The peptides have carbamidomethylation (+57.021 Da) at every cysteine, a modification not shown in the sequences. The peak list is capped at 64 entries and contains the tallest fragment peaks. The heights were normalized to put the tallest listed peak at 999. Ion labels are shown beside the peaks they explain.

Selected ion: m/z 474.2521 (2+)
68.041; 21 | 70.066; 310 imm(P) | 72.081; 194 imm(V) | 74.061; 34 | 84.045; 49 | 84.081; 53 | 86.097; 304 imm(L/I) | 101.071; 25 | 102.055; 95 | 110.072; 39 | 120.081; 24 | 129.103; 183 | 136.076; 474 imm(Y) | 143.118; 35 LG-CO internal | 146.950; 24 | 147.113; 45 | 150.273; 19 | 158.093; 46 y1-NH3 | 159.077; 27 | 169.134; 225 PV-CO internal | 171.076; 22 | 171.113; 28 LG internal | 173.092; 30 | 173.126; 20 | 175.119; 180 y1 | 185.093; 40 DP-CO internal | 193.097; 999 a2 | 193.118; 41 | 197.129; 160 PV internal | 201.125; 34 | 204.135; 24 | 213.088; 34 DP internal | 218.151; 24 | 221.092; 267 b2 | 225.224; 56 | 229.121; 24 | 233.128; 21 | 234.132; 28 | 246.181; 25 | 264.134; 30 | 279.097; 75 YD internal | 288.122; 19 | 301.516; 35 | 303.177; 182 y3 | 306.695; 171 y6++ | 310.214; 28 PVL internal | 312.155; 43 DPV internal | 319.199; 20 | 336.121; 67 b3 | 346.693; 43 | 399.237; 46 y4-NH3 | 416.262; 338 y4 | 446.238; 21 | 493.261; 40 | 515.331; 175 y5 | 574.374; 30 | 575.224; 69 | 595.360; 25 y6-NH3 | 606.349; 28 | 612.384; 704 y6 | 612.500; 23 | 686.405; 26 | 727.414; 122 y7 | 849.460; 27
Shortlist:
#1 GYDPVLGAR (almost certain, 99%)
Molecular formula: C42H66N12O13
Backbone bonds with an ion: 6 of 8
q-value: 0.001
From protein: ATP-dependent Clp protease ATP-binding subunit (OGH68_20580, A0ABY6ICN5)
Position in protein: 760-768
Organism: Streptomyces peucetius

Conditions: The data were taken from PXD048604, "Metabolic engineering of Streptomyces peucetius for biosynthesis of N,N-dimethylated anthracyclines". This one is from Streptomyces peucetius subsp. caesius. The proteins underwent trypsin digestion. These are HCD spectra acquired on Q Exactive HF.